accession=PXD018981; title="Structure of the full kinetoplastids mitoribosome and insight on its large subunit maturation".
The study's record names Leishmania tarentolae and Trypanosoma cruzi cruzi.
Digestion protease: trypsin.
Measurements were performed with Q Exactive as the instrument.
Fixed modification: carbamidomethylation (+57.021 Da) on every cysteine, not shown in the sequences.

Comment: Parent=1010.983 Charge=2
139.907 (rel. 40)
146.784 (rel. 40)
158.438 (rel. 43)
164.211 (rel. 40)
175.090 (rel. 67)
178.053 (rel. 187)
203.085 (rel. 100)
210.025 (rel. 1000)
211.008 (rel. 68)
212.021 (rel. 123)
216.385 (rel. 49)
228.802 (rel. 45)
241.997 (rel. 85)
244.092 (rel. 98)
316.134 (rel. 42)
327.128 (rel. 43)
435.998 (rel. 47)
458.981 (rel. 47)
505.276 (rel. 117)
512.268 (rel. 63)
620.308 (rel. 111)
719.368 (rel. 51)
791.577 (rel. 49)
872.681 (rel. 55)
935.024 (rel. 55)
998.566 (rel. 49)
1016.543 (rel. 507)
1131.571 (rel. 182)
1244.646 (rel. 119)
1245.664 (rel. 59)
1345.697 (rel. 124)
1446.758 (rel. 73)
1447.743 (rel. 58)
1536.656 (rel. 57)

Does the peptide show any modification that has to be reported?
Modifications to report: none.

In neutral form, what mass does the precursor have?
2019.951 Da. Working: subtract the proton mass 1.00728 from the m/z, then multiply by 2.

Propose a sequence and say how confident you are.
AMENETTLDPSLVDWTAK
Match probability: 99%

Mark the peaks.
y9 1016.54, y10 1131.57, y12 1345.70, y11 1244.65, y4 505.28, y5 620.31, b2 203.09, y13 1446.76, a2 175.09, PSLVD internal 512.27, y6 719.37

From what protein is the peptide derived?
Uncharacterized protein (C3747_123g84, A0A2V2WC51, Trypanosoma cruzi), residues 254 to 271; the same sequence is also encoded elsewhere (other genes: 2).

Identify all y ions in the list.
y4, y5, y6, y9, y10, y11, y12 and y13.